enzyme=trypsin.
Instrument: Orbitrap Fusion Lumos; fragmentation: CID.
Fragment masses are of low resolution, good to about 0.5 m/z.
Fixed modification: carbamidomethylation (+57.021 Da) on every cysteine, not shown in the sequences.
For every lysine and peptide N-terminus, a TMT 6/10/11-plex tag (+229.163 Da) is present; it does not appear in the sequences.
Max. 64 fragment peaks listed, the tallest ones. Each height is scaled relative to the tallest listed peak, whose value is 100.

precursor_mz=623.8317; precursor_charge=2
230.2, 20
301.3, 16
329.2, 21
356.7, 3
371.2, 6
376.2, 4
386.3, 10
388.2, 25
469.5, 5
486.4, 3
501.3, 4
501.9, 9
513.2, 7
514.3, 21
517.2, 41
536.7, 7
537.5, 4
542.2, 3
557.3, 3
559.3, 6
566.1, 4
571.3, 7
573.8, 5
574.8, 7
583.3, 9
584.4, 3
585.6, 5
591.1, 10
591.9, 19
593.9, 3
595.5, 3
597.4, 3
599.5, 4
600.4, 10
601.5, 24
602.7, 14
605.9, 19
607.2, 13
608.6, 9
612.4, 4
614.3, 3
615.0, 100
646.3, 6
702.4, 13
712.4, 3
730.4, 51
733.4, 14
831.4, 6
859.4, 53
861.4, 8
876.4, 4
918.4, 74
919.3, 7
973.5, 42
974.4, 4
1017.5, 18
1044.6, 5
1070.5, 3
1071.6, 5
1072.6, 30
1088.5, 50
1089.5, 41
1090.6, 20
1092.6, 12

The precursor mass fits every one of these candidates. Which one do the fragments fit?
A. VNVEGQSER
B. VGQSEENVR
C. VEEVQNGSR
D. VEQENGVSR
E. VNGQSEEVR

Final answer: B, VGQSEENVR.

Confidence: 99%
Annotated peaks: [(301.3, "a1"), (329.2, "b1"), (371.2, "y3-NH3"), (386.3, "b2"), (388.2, "y3"), (486.4, "a3"), (514.3, "b3"), (517.2, "y4"), (583.3, "b4-H2O"), (601.5, "b4"), (615.0, "prec-H2O^2+"), (646.3, "y5"), (702.4, "a5"), (712.4, "b5-H2O"), (730.4, "b5"), (733.4, "y6"), (831.4, "a6"), (859.4, "b6"), (861.4, "y7"), (918.4, "y8"), (919.3, "y8 isotope"), (973.5, "b7"), (974.4, "b7 isotope"), (1044.6, "a8"), (1072.6, "b8")]